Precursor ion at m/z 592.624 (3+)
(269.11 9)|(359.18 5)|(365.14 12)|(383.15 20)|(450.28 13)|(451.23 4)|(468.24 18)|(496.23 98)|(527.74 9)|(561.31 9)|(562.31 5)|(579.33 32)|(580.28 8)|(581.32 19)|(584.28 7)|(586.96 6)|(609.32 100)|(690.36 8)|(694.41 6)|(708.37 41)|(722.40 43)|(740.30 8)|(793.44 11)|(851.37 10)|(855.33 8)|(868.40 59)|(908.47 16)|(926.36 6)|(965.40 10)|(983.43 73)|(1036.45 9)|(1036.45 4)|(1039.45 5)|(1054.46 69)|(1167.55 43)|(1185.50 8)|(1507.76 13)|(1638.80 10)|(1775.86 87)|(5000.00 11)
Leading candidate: HMNLILADC(+57.02)EEFRK
Match confidence: secure, 99%
Modifications: carbamidomethylation on C9 | Calculated monoisotopic mass: 1774.8495 Da | Matched intensity: 90% | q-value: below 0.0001 | Order taken from the database: F12-K14
Peaks accounted for:
b2 269.11
internal-MNL 359.18
b3-H2O 365.14
b3 383.15
y3 450.28
a4 468.24
b4 496.23
y8++ 527.74
y4 579.33
a5 581.32
y9++ 584.28
b5 609.32
y5-H2O 690.36
a6 694.41
y5 708.37
b6 722.40
b7 793.44
y6-NH3 851.37
y6 868.40
b8 908.47
y7 983.43
y8-H2O 1036.45
y8 1054.46
y9 1167.55
y12 1507.76
y13 1638.80
parent 1775.86

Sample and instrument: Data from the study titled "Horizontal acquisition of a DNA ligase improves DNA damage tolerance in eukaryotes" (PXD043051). The sample was taken from Adineta vaga. Experimental condition: material: whole animal soluble protein extract. The proteins were cleaved with trypsin. Acquired on timsTOF Pro.